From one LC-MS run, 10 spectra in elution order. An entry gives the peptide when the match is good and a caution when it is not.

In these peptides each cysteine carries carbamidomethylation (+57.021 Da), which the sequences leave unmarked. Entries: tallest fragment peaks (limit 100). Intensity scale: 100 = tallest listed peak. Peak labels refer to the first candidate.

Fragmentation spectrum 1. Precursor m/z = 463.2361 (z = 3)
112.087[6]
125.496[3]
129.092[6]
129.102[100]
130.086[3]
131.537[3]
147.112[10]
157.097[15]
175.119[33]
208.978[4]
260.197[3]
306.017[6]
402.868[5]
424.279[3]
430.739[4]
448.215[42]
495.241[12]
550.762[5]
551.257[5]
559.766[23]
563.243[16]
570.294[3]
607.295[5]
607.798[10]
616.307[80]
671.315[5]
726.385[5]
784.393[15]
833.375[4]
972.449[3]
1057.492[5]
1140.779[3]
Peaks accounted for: Imm-R-NH3 = 112.087, a2 = 129.102, b2 = 157.097, y1 = 175.119, y4 = 448.215, y9++ = 495.241, y10-H2O++ = 550.762, y10++ = 559.766, y5 = 563.243, b12++ = 607.295, y11-NH3++ = 607.798, y11++ = 616.307, b7 = 726.385, y8 = 833.375, y9-NH3 = 972.449
Putative IDs:
1. GVIERGNVDGTDR	firm
Elemental formula: C55H94N20O22
Theoretical neutral mass: 1386.6852 Da
Precursor error: +0.9 ppm
Intensity explained: 81%

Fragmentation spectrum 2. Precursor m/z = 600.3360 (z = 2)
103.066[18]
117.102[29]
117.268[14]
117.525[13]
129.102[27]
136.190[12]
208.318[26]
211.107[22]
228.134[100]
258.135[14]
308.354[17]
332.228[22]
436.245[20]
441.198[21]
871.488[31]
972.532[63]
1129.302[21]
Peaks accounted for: y1-H2O = 129.102, b2-NH3 = 211.107, b2 = 228.134, y3 = 332.228, y8++ = 436.245, int PEVD = 441.198, y8 = 871.488, y9 = 972.532
Putative IDs:
1. VQTPEVDVKGK	good
Elemental formula: C52H90N14O18
Theoretical neutral mass: 1198.6558 Da
Precursor error: +1.4 ppm
Intensity explained: 65%

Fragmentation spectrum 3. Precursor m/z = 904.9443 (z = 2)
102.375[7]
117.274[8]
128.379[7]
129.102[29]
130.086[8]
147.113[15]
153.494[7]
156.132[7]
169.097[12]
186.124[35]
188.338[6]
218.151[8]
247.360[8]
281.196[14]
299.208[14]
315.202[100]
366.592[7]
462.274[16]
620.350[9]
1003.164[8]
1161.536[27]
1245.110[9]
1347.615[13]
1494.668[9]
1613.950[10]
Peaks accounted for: y1-H2O = 129.102, y1-NH3 = 130.086, y1 = 147.113, b2-NH3 = 169.097, b2 = 186.124, y2 = 218.151, b3-H2O = 281.196, b3 = 299.208, y3 = 315.202, b4 = 462.274, y12 = 1161.536, y13 = 1347.615, b14 = 1494.668
Putative IDs:
1. GKLYWSDQGTDSGVPAK	good
Elemental formula: C80H121N21O27
Theoretical neutral mass: 1807.8741 Da
Precursor error: -0.0 ppm
Intensity explained: 76%

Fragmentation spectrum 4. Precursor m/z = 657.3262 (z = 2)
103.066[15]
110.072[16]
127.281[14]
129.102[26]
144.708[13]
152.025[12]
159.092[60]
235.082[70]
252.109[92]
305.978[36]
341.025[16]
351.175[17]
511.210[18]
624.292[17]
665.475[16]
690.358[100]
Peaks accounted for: Imm-H = 110.072, y1-H2O = 129.102, Imm-W = 159.092, b2-NH3 = 235.082, b2 = 252.109, b3 = 351.175, b4 = 511.210, b5 = 624.292, y5 = 690.358
Putative IDs:
1. NHVCIPPYWK	good
Elemental formula: C62H88N16O14S
Theoretical neutral mass: 1312.6387 Da
Precursor error: -0.6 ppm
Intensity explained: 77%

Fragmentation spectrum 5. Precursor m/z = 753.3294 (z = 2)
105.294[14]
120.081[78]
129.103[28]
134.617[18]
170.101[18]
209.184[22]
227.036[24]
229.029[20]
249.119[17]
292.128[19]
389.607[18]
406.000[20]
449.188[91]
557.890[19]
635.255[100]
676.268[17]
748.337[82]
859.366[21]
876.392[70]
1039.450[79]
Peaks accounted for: Imm-F = 120.081, int FT = 249.119, int YQ = 292.128, y3 = 449.188, y5 = 635.255, y6 = 748.337, y7-NH3 = 859.366, y7 = 876.392, y8 = 1039.450
Putative IDs:
1. MSFTYQIADCNR	good
Elemental formula: C63H96N18O21S2
Theoretical neutral mass: 1504.6439 Da
Precursor error: +0.2 ppm
Intensity explained: 72%

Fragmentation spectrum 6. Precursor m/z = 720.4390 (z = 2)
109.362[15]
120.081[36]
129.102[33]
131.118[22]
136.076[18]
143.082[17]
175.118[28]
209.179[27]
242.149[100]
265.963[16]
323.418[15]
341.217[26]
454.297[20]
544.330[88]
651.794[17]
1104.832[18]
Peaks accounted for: y1 = 175.118, b2 = 242.149, b3 = 341.217, b4 = 454.297, y5 = 544.330
Putative IDs:
1. LQVLLLTDGVGRR	good
Elemental formula: C63H114N20O18
Theoretical neutral mass: 1438.8620 Da
Precursor error: +1.0 ppm
Intensity explained: 53%

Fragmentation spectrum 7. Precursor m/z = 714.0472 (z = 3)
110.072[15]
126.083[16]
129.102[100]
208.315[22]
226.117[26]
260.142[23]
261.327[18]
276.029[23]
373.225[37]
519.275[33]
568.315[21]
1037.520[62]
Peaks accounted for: Imm-H = 110.072, y1-H2O = 129.102, int PQ = 226.117, b2 = 260.142, b3 = 373.225, y10++ = 519.275, y5 = 568.315, y10 = 1037.520
Putative IDs:
1. MKLPQFGISTPGSDLHVNAK	tentative

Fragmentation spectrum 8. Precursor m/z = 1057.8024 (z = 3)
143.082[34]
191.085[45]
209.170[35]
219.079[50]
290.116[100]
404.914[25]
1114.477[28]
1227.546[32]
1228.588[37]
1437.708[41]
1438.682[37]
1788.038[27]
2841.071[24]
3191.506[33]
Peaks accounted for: a2 = 191.085, b2 = 219.079, b3 = 290.116, y9 = 1114.477, y12 = 1437.708
Putative IDs:
1. SMAMSEDFVM(+15.99)EM(+15.99)GKQPIIFENPMYSAR	speculative
2. SMAM(+15.99)SEDFVM(+15.99)EMGKQPIIFENPMYSAR	speculative
3. SMAM(+15.99)SEDFVMEM(+15.99)GKQPIIFENPMYSAR	speculative

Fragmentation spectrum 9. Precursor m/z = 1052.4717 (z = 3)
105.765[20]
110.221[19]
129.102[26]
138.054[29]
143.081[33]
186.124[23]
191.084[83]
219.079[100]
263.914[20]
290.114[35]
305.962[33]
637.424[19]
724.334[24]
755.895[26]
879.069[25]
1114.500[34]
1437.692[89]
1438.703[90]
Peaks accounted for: int GK = 186.124, a2 = 191.084, b2 = 219.079, b3 = 290.114, y6 = 724.334, y9 = 1114.500, y12 = 1437.692, y12 13C = 1438.703
Putative IDs:
1. SMAMSEDFVM(+15.99)EMGKQPIIFENPMYSAR	speculative
2. SMAMSEDFVMEM(+15.99)GKQPIIFENPMYSAR	speculative
3. SMAM(+15.99)SEDFVMEMGKQPIIFENPMYSAR	speculative

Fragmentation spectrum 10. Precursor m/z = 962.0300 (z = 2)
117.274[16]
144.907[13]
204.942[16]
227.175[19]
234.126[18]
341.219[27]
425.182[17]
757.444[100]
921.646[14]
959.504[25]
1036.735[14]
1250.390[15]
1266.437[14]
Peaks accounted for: b2 = 227.175, b3 = 341.219, int NFY = 425.182, y7 = 757.444, y9 = 959.504
Putative IDs:
1. LLNFYSLISDPTGILEK	good
Elemental formula: C90H143N19O27
Theoretical neutral mass: 1922.0401 Da
Precursor error: +2.8 ppm
Intensity explained: 61%

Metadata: Species sampled: Homo sapiens. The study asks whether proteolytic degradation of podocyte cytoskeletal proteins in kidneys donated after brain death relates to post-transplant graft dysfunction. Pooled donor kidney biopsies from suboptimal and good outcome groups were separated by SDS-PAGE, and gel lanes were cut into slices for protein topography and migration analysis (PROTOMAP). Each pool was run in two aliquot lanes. Protein digestion was performed with trypsin. Run on Q Exactive HF.